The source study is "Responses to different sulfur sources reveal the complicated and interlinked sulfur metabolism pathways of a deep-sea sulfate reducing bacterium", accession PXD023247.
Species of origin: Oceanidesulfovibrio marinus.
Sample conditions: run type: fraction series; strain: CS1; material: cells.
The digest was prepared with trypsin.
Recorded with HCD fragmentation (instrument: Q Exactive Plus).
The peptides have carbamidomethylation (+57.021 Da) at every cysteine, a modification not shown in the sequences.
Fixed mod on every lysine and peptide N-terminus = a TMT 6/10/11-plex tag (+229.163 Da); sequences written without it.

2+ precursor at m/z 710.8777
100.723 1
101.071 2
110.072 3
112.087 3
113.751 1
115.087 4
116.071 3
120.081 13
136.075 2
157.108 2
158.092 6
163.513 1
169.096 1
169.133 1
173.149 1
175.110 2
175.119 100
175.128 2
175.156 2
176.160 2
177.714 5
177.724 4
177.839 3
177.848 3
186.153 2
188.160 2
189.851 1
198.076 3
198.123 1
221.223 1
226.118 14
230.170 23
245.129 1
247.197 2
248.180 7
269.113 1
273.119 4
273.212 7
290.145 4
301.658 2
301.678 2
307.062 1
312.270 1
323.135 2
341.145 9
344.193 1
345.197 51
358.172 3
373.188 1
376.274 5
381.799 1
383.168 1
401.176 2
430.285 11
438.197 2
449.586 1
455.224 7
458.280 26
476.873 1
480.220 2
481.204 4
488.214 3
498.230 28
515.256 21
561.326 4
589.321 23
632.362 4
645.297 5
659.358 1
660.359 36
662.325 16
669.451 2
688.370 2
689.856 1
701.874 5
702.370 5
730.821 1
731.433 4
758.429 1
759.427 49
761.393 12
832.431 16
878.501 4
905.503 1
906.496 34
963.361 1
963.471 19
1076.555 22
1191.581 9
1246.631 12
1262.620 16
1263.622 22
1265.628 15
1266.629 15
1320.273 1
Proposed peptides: {"DLMAVFPQDR": "99%"}
Modified residues: only the fixed ones | Molecular formula: C60[13C]4H102N15[15N]O18S | Backbone bonds with an ion: 8 of 9 | Species: Oceanidesulfovibrio marinus | Order not fixed by the main ion series: P7-Q8
Ion assignments:
175.119	y1
345.197	b1
759.427	b5
660.359	b4
906.496	b6
498.230	y4-NH3
458.280	b2
589.321	b3
230.170	whole tag
1076.555	y9
515.256	y4
963.471	y8
832.431	y7
662.325	y5
226.118	internal PQ
120.081	Imm-F
761.393	y6
1246.631	b9
430.285	a2
341.145	internal PQD
158.092	y1-NH3
702.370	p-NH3 2+
645.297	y5-NH3
701.874	p-H2O 2+
561.326	a3
273.119	y2-NH3
290.145	y2
731.433	a5
632.362	a4
878.501	a6
112.087	Imm-R-NH3
488.214	internal FPQD
157.108	y1-H2O
401.176	y3-NH3
101.071	Imm-Q
373.188	internal FPQ
245.129	internal FP
198.123	internal PQ-CO